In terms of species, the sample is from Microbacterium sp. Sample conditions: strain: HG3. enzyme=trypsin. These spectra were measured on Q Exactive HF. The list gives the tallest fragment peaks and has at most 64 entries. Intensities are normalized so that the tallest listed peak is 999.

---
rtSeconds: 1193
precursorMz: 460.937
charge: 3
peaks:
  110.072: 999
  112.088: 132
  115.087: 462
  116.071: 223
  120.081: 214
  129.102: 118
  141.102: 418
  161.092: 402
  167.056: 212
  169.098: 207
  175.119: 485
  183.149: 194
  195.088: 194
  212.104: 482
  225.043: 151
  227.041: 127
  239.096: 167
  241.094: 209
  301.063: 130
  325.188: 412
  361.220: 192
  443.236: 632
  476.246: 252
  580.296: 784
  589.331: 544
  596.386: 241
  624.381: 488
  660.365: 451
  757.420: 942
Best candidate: KREPIPALDSVR
Conf.: very high
PTMs: none; Elemental formula: C60H105N19O18; Matched intensity: 36%; Bonds covered: 6 of 11; Neutral mass: 1379.789 Da; Stretches of unproven order: K1-I5, S10-V11
Ion assignments:
112.09	R-NH3 immonium
175.12	y1
361.22	y3
476.25	y4
589.33	y5
596.39	a5
624.38	b5
660.37	y6
757.42	y7